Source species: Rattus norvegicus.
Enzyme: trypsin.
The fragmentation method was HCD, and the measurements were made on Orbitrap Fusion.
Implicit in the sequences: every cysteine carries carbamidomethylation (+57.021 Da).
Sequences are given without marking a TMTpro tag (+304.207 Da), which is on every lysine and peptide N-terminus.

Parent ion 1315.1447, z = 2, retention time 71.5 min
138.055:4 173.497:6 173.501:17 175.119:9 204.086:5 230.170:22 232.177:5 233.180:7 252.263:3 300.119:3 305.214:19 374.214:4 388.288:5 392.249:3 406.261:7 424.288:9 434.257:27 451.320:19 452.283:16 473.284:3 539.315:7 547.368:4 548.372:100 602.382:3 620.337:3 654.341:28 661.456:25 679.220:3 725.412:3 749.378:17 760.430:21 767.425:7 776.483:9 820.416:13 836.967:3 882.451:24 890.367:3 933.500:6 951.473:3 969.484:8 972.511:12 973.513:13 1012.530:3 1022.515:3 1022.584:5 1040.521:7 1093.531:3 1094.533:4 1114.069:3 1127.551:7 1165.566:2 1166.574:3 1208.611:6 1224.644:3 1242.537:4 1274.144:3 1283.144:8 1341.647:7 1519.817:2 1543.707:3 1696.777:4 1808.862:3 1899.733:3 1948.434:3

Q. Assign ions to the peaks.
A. 451.320 [y1 +K] | 548.372 [y2 +P] | 661.456 [y3 +L] | 776.483 [y4 +D] | 452.283 [b1 +F] | 539.315 [b2 +S] | 654.341 [b3 +D] | 767.425 [b4 +L] | 882.451 [b5 +D] | 969.484 [b6 +S] | 1040.521 [b7 +A] | 1127.551 [b8 +S] | 1341.647 [b10 +VD] | 1543.707 [b12 +SD] | 1022.584 [y6-CH4SO] | 1224.644 [y8-CH4SO] | 951.473 [b6-H2O] | 1022.515 [b7-H2O] | 1208.611 [b9-H2O] | 424.288 [a1] | 1012.530 [a7] | 1283.144 [prec-CH4SO 2+] | 305.214 [cleaved tag]

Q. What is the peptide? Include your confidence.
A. FSDLDSASVDSDM(+15.99)YDLPK (99%)

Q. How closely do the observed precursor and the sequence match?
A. That is an error of -0.5 ppm, since the calculated m/z is 1315.1454.